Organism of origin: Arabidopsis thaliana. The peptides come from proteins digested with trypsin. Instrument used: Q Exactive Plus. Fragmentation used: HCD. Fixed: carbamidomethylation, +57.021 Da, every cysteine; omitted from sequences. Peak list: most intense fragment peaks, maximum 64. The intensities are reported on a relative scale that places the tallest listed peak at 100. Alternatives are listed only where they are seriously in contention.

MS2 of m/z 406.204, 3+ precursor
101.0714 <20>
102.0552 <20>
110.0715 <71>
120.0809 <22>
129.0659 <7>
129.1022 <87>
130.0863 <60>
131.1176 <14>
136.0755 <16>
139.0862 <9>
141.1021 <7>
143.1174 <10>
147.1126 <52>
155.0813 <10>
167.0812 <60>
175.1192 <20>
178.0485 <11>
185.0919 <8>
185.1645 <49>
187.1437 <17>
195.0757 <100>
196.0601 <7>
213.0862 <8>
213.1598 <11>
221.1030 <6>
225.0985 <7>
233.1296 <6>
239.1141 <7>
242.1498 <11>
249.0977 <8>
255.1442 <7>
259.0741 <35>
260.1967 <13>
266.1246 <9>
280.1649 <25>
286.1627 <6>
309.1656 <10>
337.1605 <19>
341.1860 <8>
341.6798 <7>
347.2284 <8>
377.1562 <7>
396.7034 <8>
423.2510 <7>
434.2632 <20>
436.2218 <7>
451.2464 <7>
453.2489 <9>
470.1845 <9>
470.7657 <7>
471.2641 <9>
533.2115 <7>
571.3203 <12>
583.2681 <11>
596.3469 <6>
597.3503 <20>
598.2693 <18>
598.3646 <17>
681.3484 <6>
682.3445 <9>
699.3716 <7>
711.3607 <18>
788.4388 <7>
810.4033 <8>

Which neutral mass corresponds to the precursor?
Computed: 1215.590 Da. Method: (m/z − 1.00728) × 3.

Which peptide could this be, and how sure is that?
  EM[Oxidation]LQQHSSLK: 99%

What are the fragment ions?
- y1, 147.1126
- y2, 260.1967
- y3, 347.2284
- y4, 434.2632
- y5, 571.3203
- y5 2+, 286.1627
- y6, 699.3716
- y8 2+, 470.7657
- y1-H2O, 129.1022
- y1-NH3, 130.0863
- y6-NH3, 682.3445
- y6-H2O 2+, 341.1860
- y6-NH3 2+, 341.6798
- y7-NH3, 810.4033
- b2-CH4SO, 213.0862
- b2-H2O, 259.0741
- a1, 102.0552
- Q immonium, 101.0714
- H immonium, 110.0715

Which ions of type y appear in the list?
y1, y2, y3, y4, y5, y6 and y8.

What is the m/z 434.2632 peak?
The peak at m/z 434.2632 is the ion y4, which here means the last 4 residues (SSLK), charge 1+.

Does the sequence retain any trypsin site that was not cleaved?
No missed cleavages.